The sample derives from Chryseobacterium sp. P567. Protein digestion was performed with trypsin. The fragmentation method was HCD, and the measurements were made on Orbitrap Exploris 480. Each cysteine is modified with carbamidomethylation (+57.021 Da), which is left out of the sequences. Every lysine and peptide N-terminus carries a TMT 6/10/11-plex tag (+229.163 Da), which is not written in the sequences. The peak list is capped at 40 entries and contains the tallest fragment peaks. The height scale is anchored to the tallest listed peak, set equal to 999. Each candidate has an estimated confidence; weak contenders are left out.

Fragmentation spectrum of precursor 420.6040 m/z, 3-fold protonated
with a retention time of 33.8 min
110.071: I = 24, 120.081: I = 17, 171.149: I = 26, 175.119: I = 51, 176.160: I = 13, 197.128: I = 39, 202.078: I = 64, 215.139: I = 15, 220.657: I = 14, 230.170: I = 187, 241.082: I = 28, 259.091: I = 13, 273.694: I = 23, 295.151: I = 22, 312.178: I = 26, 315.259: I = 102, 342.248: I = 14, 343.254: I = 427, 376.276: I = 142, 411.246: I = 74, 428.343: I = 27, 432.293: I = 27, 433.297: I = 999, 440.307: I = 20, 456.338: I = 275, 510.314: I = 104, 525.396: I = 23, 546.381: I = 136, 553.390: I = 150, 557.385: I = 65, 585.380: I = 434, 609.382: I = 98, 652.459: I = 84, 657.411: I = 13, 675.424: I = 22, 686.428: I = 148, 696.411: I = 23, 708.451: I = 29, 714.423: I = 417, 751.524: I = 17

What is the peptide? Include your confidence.
IIEELGK
Assignment confidence: 0.90
Alternatives: LLEELGK (prob. 0.10)

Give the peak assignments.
[(230.170, "cleaved tag"), (241.082, "int EE-18"), (259.091, "int EE"), (273.694, "y3^2"), (315.259, "a1"), (343.254, "b1"), (376.276, "y1"), (428.343, "a2"), (433.297, "y2"), (456.338, "b2"), (546.381, "y3"), (557.385, "a3"), (585.380, "b3"), (657.411, "y4-18"), (675.424, "y4"), (686.428, "a4"), (696.411, "b4-18"), (714.423, "b4")]